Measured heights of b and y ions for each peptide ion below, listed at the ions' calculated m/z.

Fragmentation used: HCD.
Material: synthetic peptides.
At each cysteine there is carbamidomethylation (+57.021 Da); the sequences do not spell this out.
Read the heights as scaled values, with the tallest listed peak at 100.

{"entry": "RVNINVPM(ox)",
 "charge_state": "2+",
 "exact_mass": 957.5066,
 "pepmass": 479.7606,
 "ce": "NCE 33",
 "m_z": [166.053, 263.106, 299.177, 362.174, 370.220, 483.304, 597.347, 696.415],
 "height": [21, 100, 1, 3, 5, 6, 40, 35],
 "annotation": ["y1", "y2", "b5²⁺", "y3", "b3", "b4", "b5", "b6"]}

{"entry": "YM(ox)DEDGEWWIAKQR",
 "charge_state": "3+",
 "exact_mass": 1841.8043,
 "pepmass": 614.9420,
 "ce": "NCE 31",
 "m_z": [175.119, 251.658, 303.178, 308.200, 311.106, 401.240, 426.133, 431.272, 494.280, 502.310, 587.312, 615.394, 644.825, 709.347, 766.860, 801.473, 840.378, 856.267, 987.552, 1042.346, 1116.595],
 "height": [11, 1, 9, 3, 7, 5, 3, 13, 8, 42, 11, 100, 12, 12, 53, 20, 36, 3, 7, 3, 1],
 "annotation": ["y1", "y4²⁺", "y2", "y5²⁺", "b2", "y6²⁺", "b3", "y3", "y7²⁺", "y4", "y9²⁺", "y5", "y10²⁺", "y11²⁺", "y12²⁺", "y6", "y13²⁺", "b7", "y7", "b8", "y8"]}

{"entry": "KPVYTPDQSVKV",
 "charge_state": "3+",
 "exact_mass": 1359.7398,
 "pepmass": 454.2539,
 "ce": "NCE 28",
 "m_z": [118.086, 226.155, 246.181, 280.674, 295.171, 325.223, 345.250, 386.714, 401.211, 432.282, 488.287, 508.756, 560.340, 589.334, 675.367, 772.420, 801.414, 929.473, 1016.505, 1115.573],
 "height": [7, 8, 32, 3, 1, 20, 9, 45, 3, 31, 57, 1, 23, 100, 21, 30, 17, 2, 2, 3],
 "annotation": ["y1", "b2", "y2", "y5²⁺", "b5²⁺", "b3", "y3", "y7²⁺", "b7²⁺", "y4", "b4", "b9²⁺", "y5", "b5", "y6", "y7", "b7", "b8", "b9", "b10"]}

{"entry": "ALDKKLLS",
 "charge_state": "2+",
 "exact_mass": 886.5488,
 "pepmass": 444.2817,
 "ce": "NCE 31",
 "m_z": [106.050, 185.128, 219.134, 294.708, 300.155, 332.218, 335.218, 352.221, 391.760, 408.763, 428.250, 460.313, 556.345, 588.408, 669.429, 703.435, 782.513, 816.519],
 "height": [27, 68, 34, 7, 12, 2, 9, 30, 20, 71, 6, 32, 21, 38, 55, 100, 9, 6],
 "annotation": ["y1", "b2", "y2", "y5²⁺", "b3", "y3", "b6²⁺", "y6²⁺", "b7²⁺", "y7²⁺", "b4", "y4", "b5", "y5", "b6", "y6", "b7", "y7"]}

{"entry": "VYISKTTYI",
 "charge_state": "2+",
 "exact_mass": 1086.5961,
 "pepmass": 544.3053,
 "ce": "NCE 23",
 "m_z": [132.102, 263.139, 295.165, 376.223, 413.239, 463.255, 478.758, 494.771, 497.261, 625.356, 712.388, 793.445, 825.472, 956.509, 988.535],
 "height": [10, 65, 6, 7, 5, 2, 2, 6, 1, 5, 42, 5, 100, 10, 15],
 "annotation": ["y1", "b2", "y2", "b3", "y7²⁺", "b4", "b8²⁺", "y8²⁺", "y4", "y5", "y6", "b7", "y7", "b8", "y8"]}

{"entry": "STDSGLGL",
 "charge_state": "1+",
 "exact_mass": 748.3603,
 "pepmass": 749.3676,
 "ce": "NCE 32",
 "m_z": [132.102, 189.087, 189.123, 302.207, 304.114, 391.146, 448.167, 561.251, 618.273],
 "height": [10, 47, 77, 25, 64, 38, 100, 42, 21],
 "annotation": ["y1", "b2", "y2", "y3", "b3", "b4", "b5", "b6", "b7"]}

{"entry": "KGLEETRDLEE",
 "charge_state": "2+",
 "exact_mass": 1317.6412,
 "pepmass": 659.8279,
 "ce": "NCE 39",
 "m_z": [148.060, 186.124, 299.208, 390.187, 428.250, 465.238, 521.780, 557.293, 586.301, 658.341, 661.315, 762.363, 891.405, 929.469, 1020.448, 1133.532, 1190.554],
 "height": [13, 15, 11, 2, 5, 17, 4, 3, 6, 2, 7, 51, 41, 6, 44, 25, 100],
 "annotation": ["y1", "b2", "b3", "y3", "b4", "b8²⁺", "b9²⁺", "b5", "b10²⁺", "b6", "y5", "y6", "y7", "b8", "y8", "y9", "y10"]}

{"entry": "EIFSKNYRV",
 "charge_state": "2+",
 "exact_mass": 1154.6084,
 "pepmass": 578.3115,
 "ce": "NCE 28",
 "m_z": [243.134, 274.187, 340.198, 383.714, 390.202, 437.251, 457.248, 513.790, 519.772, 551.294, 679.389, 766.421, 913.489],
 "height": [34, 3, 6, 16, 6, 9, 100, 22, 38, 41, 25, 59, 75],
 "annotation": ["b2", "y2", "y5²⁺", "y6²⁺", "b3", "y3", "y7²⁺", "y8²⁺", "b8²⁺", "y4", "y5", "y6", "y7"]}